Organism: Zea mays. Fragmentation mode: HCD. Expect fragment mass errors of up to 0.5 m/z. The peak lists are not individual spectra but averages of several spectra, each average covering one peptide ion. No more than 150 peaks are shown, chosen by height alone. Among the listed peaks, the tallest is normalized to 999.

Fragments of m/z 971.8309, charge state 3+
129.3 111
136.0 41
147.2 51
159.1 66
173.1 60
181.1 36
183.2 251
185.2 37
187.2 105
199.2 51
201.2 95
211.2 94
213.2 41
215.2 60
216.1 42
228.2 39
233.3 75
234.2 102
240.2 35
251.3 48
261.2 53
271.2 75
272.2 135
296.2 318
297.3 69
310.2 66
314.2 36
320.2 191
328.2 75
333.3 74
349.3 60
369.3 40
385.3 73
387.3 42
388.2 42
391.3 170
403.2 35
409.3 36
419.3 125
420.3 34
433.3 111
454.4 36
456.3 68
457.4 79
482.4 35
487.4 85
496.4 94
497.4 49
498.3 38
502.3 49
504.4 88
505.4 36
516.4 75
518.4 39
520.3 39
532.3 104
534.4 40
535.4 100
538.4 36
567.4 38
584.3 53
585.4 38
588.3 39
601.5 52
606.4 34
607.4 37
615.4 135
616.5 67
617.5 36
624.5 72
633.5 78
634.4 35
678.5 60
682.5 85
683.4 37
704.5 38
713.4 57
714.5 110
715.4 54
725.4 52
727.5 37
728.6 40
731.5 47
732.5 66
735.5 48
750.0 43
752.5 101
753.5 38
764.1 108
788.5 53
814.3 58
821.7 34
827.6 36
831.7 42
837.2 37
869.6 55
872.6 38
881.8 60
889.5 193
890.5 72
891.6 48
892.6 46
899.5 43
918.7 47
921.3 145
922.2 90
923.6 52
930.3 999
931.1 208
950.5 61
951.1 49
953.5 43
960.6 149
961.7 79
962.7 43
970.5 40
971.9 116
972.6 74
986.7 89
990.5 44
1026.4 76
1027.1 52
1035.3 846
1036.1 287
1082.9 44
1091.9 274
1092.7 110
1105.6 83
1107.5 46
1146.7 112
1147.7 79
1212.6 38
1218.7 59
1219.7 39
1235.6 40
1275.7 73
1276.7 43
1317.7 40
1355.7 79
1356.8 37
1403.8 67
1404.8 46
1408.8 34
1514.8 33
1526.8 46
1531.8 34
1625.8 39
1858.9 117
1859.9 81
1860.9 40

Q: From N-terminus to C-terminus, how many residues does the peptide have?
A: Peptide length = 25 residues.

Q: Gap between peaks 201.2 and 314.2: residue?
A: Between the peaks lies a gap of 113.0, matching leucine or isoleucine (L/I), for which the residue mass is 113.1.

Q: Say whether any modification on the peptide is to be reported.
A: No reportable modification.

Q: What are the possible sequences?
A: VTIFGDVIPLPTEQQEWAHQQYVSK (99%)

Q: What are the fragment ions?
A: y15²⁺ 930.3 | y17²⁺ 1035.3 | b3-H2O 296.2 | y18²⁺ 1091.9 | b2-H2O 183.2 | y7 889.5 | y8 960.6 | b6-H2O 615.4 | y15 1858.9 | y9 1146.7 | y1-H2O 129.3 | a4 433.3 | b7-H2O 714.5 | y2 234.2 | y6 752.5 | b2 201.2 | y4 496.4 | y16²⁺ 986.7 | y15+i 1859.9 | y8+i 961.7 | y9+i 1147.7 | b6 633.5 | y3 333.3 | y10 1275.7 | y5 624.5 | y7+i 890.5 | y11 1403.8 | b6-H2O+i 616.5 | imm(W) 159.1 | b7 732.5 | b7-H2O+i 715.4 | y1 147.2 | y11+i 1404.8 | y10+i 1276.7 | imm(Y) 136.0 | b5 518.4 | y6+i 753.5 | b3 314.2 | b6+i 634.4 | y12 1531.8 | y5-H2O 606.4

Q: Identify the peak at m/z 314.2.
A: m/z 314.2 is identified as b3, representing the first 3 residues (VTI), charge 1+.